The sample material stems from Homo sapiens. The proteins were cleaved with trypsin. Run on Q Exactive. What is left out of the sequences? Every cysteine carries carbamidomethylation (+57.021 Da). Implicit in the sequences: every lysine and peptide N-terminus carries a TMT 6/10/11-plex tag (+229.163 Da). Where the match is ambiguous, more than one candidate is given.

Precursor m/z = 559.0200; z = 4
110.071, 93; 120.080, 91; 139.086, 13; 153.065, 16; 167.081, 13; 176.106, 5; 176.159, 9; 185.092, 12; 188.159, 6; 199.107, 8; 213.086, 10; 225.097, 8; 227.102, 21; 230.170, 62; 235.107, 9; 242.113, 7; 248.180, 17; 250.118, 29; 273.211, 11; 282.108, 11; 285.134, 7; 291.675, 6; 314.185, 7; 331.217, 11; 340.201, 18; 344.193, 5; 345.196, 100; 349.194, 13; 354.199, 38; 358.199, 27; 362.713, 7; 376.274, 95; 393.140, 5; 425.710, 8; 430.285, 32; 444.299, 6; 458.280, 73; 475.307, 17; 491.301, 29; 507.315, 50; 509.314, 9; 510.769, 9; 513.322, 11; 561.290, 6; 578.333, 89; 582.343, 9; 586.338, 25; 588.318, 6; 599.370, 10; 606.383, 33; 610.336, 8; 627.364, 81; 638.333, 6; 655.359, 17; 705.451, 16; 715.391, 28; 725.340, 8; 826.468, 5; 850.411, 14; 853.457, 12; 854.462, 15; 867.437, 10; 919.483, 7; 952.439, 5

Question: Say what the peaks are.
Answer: 376.274 (y(1) +K), 491.301 (y(2) +D), 578.333 (y(3) +S), 715.391 (y(4) +H), 358.199 (y(4)(2+)), 919.483 (y(6) +GF), 510.769 (y(7)(2+) +T), 561.290 (y(8)(2+) +T), 345.196 (b(1) +D), 458.280 (b(2) +L), 586.338 (b(3) +Q), 349.194 (y(4)-H2O(2+)), 655.359 (b(4)-H3PO4), 867.437 (b(6)-H3PO4), 430.285 (a(2)), 185.092 (int. PD-CO), 213.086 (int. PD), 225.097 (int. HS), 285.134 (int. FH), 110.071 (immonium H), 120.080 (immonium F), 230.170 (cleaved tag)

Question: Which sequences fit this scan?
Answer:
1. DLQS[Phospho]PDFTTGFHSDK	99%

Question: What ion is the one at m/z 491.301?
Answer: The ion at m/z 491.301 is y(2), corresponding to the last 2 residues (DK), charge 1+.

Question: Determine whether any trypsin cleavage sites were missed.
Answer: Count: 0.

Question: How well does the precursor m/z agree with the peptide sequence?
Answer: The calculated value is m/z 559.0199, and the resulting error is +0.1 ppm.

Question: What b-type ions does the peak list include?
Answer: b1, b2 and b3.